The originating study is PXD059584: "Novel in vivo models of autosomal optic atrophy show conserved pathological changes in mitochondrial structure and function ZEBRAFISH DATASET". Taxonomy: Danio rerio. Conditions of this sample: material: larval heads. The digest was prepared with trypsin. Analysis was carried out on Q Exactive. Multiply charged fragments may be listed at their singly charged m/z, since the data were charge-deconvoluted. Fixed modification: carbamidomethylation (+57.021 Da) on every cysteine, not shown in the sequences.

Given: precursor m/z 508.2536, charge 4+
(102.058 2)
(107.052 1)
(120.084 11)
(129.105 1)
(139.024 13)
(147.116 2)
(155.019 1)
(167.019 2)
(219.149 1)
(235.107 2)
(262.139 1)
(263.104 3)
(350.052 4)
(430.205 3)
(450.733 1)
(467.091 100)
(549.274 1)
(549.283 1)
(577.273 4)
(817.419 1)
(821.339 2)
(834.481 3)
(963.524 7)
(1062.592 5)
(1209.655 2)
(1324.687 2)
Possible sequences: {"DRGTFEDFVEGLRVFDK": 0.99}
Monoisotopic mass: 2028.9905 Da
Explained intensity: 17%
Bond coverage: 8 of 16
Protein match: Atrial myosin light chain (myl13, Q7ZUB0)
Location: 117-133
Protein's organism: Danio rerio
Measured neutral mass: 2028.985 Da
Marked peaks:
y(2) 262.139
b(4) 430.205
a(5) 549.274
b(5) 577.273
b(7) 821.339
y(7) 834.481
y(8) 963.524
y(9) 1062.592
y(10) 1209.655
y(11) 1324.687